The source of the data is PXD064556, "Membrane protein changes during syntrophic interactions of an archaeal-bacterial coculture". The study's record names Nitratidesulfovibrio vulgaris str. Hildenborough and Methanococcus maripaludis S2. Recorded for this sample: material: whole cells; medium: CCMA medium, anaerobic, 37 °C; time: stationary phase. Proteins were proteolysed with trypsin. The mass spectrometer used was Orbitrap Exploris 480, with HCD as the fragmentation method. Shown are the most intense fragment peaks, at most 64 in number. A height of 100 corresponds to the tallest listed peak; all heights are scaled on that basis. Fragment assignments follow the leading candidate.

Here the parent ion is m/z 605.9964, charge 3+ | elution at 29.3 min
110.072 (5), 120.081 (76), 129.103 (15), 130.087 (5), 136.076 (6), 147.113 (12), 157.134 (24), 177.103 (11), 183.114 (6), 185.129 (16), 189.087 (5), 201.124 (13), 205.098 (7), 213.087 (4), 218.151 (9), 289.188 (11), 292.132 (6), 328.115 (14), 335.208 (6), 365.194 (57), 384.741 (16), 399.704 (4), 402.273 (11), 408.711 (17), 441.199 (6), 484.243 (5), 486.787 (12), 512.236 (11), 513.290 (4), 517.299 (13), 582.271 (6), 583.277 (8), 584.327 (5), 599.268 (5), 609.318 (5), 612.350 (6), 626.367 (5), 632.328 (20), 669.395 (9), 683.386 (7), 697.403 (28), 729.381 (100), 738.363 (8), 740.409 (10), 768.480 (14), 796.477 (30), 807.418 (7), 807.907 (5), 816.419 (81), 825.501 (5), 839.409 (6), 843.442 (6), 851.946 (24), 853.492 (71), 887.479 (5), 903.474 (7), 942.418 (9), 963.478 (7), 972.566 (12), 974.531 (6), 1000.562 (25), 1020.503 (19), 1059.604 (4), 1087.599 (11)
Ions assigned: 147.113: y1+ +K, 218.151: y2+ +A, 289.188: y3+ +A, 402.273: y4+ +L, 517.299: y5+ +D, 632.328: y6+ +D, 729.381: y7+ +P, 365.194: y7++, 816.419: y8+ +S, 408.711: y8++, 963.478: y9+ +F, 1020.503: y10+ +G, 851.946: y17++, 185.129: b2+ +LA, 626.367: b6+, 697.403: b7+ +A, 796.477: b8+ +V, 853.492: b9+ +G, 1000.562: b10+ +F, 1087.599: b11+ +S, 129.103: y1-H2O+, 130.087: y1-NH3+, 201.124: y2-NH3+, 399.704: y8-H2O++, 807.418: y16-H2O++, 807.907: y16-NH3++, 157.134: a2+, 768.480: a8+, 825.501: a9+, 972.566: a10+, 1059.604: a11+, 177.103: GF-CO internal, 205.098: GF internal, 213.087: PD internal, 292.132: GFS internal, 328.115: PDD internal, 441.199: PDDL internal, 512.236: PDDLA internal, 583.277: PDDLAA internal, 120.081: imm F
Proposed peptides: {"LAGLRDAVGFSPDDLAAK": "almost certain, 99%"}
Modified residues: none; Formula: C80H130N22O26; Calculated mass: 1814.9527 Da; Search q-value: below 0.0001; Species: Nitratidesulfovibrio vulgaris; Measured neutral mass: 1814.967 Da; Residues the ladder does not order: G3-D6